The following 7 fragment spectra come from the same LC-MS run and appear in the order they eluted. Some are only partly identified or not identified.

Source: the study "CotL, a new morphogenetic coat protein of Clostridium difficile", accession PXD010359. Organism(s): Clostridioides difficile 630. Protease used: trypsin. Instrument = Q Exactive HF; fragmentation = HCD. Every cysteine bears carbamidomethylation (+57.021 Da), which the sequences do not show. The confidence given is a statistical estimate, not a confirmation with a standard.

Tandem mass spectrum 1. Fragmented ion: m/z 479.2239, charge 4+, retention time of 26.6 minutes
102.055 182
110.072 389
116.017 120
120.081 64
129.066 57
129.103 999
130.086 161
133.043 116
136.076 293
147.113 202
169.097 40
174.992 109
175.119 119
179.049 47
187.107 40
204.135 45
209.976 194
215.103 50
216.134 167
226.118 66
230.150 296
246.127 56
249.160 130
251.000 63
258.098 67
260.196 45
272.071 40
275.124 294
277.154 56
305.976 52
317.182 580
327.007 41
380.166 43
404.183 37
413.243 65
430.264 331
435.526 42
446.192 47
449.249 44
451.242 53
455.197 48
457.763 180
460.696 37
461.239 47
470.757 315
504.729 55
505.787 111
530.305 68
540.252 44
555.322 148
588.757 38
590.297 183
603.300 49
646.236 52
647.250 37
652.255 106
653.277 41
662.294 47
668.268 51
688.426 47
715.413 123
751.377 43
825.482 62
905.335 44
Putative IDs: no reliable match

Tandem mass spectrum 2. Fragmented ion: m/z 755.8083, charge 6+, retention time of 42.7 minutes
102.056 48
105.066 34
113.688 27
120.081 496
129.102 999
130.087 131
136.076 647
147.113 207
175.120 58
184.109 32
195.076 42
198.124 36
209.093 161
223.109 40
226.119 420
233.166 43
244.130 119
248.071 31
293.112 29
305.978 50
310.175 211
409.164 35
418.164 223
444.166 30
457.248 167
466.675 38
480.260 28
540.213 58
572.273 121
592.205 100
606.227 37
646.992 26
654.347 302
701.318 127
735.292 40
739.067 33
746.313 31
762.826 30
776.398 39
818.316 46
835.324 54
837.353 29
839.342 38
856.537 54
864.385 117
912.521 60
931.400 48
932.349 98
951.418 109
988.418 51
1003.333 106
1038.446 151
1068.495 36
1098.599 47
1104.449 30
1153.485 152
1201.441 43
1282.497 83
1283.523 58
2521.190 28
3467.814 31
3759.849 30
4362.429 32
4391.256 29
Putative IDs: no peptide assigned

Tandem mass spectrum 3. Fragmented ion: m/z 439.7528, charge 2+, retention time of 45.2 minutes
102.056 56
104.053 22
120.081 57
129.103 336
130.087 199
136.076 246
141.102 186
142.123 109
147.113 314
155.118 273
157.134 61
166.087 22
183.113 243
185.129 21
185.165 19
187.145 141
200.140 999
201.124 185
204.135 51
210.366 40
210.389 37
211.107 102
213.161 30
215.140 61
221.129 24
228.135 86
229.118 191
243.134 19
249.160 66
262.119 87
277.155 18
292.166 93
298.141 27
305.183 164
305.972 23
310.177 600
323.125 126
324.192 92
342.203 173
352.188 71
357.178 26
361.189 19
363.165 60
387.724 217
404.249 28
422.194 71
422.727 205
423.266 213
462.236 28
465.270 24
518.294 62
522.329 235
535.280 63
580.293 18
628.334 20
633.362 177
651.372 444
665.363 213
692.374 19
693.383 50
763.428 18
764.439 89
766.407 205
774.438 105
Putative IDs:
1. NIEVLYK	85%
2. something unlisted	15%
Explained peaks: 147.113 -> y1, 310.177 -> y2, 423.266 -> y3, 522.329 -> y4, 651.372 -> y5, 228.135 -> b2, 357.178 -> b3, 129.103 -> y1-H2O, 130.087 -> y1-NH3, 292.166 -> y2-H2O, 633.362 -> y5-H2O, 211.107 -> b2-NH3, 200.140 -> a2, 185.165 -> int. VL-CO, 201.124 -> int. EV-CO, 213.161 -> int. VL, 229.118 -> int. EV, 243.134 -> int. IE, 249.160 -> int. LY-CO, 277.155 -> int. LY, 324.192 -> int. IEV-H2O, 342.203 -> int. IEV, 102.056 -> Imm-E, 136.076 -> Imm-Y
Probable second peptide in the scan: ITFNVTGK, 2+, precursor 440.25. Ions: 204.135 -> y2, 215.140 -> b2, 305.183 -> y3, 404.249 -> y4, 518.294 -> y5, 665.363 -> y6, 766.407 -> y7

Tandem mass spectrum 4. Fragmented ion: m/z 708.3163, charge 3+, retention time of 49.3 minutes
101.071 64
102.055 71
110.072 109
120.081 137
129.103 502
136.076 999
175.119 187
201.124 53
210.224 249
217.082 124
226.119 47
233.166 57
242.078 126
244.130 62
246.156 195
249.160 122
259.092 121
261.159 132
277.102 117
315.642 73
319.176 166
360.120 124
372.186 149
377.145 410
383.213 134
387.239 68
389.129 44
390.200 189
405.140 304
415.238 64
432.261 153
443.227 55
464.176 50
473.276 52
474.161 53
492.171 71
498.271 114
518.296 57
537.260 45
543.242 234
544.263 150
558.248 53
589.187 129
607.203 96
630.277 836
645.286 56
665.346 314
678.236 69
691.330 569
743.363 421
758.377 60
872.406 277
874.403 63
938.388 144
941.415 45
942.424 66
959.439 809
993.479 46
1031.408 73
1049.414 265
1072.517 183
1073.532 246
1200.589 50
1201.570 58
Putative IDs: unassigned

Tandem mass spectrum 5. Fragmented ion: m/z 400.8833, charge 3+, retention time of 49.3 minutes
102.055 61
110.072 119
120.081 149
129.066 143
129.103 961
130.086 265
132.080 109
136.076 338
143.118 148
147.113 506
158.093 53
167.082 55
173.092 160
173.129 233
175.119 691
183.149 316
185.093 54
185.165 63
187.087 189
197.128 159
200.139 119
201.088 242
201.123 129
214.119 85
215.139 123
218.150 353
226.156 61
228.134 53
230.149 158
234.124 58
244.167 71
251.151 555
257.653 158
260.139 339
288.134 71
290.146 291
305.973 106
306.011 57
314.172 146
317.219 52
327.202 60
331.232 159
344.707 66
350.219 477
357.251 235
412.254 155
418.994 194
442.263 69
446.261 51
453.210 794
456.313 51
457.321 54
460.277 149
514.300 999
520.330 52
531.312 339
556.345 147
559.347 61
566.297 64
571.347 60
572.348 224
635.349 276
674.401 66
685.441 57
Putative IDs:
1. LHVIGDIYDR	98%
Explained peaks: 175.119 -> y1, 290.146 -> y2, 453.210 -> y3, 566.297 -> y4, 251.151 -> b2, 350.219 -> b3, 520.330 -> b5, 635.349 -> b6, 158.093 -> y1-NH3, 110.072 -> Imm-H, 136.076 -> Imm-Y

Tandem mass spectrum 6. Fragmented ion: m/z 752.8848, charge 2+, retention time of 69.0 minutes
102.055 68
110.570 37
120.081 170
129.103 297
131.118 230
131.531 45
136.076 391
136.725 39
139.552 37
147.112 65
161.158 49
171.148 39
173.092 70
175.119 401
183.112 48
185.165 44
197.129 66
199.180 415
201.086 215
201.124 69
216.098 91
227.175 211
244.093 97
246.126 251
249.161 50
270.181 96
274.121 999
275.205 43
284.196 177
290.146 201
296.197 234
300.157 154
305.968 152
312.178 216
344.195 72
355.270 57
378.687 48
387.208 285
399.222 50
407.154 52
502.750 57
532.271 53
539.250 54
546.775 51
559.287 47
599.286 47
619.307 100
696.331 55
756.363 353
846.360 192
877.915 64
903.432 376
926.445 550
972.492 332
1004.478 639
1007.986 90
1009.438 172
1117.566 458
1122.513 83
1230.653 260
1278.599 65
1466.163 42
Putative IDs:
1. ICIITFHSLEDR at M+1	90%
Explained peaks: 175.119 -> y1, 290.146 -> y2, 532.271 -> y4, 619.307 -> y5, 756.363 -> y6, 378.687 -> y6++, 903.432 -> y7, 1004.478 -> y8, 502.750 -> y8++, 1117.566 -> y9, 559.287 -> y9++, 1230.653 -> y10, 274.121 -> b2, 387.208 -> b3, 972.492 -> b8, 246.126 -> a2, 183.112 -> int. SL-H2O, 199.180 -> int. II-CO, 201.124 -> int. SL, 227.175 -> int. II, 102.055 -> Imm-E, 120.081 -> Imm-F

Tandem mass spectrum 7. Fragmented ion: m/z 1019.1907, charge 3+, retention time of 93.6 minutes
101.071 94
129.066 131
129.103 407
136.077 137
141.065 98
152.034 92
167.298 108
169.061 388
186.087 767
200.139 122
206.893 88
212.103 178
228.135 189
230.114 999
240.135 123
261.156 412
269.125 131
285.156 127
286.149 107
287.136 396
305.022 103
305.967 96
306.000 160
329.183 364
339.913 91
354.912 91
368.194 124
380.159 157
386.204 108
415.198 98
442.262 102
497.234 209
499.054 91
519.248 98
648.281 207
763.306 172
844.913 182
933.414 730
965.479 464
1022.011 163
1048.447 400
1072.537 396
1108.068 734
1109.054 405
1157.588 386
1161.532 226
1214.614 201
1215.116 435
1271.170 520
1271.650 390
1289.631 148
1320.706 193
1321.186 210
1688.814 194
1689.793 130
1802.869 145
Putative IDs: no peptide assigned